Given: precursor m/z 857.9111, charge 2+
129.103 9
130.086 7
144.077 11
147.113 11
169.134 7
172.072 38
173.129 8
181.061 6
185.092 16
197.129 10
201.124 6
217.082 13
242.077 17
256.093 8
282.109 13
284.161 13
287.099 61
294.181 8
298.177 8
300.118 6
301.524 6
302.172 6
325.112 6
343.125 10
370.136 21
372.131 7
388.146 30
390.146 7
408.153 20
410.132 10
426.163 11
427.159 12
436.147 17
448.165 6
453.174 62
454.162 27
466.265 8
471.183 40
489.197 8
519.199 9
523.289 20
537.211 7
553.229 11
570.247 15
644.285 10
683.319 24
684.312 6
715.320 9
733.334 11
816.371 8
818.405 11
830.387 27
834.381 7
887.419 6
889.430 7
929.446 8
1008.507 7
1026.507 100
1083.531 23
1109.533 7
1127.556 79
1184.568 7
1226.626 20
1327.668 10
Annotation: {"y9": 1026.51, "y10": 1127.56, "b3": 287.10, "b5-H2O": 471.18, "b2": 172.07, "b4": 388.15, "y7": 830.39, "y6": 683.32, "b4-H2O": 370.14, "y5": 523.29, "y11": 1226.63, "b6-H2O": 570.25, "internal DT": 217.08, "internal TTV-H2O": 284.16, "a2": 144.08, "y1": 147.11, "y12": 1327.67, "internal PV": 197.13, "y1-H2O": 129.10, "b5": 489.20, "y8": 929.45, "internal TV-CO": 173.13, "y4": 466.27, "internal VTP": 298.18, "y2": 294.18, "internal PV-CO": 169.13, "y1-NH3": 130.09, "y9-H2O": 1008.51, "internal C(cam)GTA": 390.15, "internal TV": 201.12, "internal TTV": 302.17}
Best hit: (cam)-GGDTTVTPVFC(cam)GTAFK (prob. 0.75) or none of these (prob. 0.25)
Precursor neutral mass: 1713.808 Da

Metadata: The analysed material came from Streptomyces peucetius subsp. caesius. Proteins were cut into peptides with trypsin. Which instrument and fragmentation? Q Exactive HF and HCD.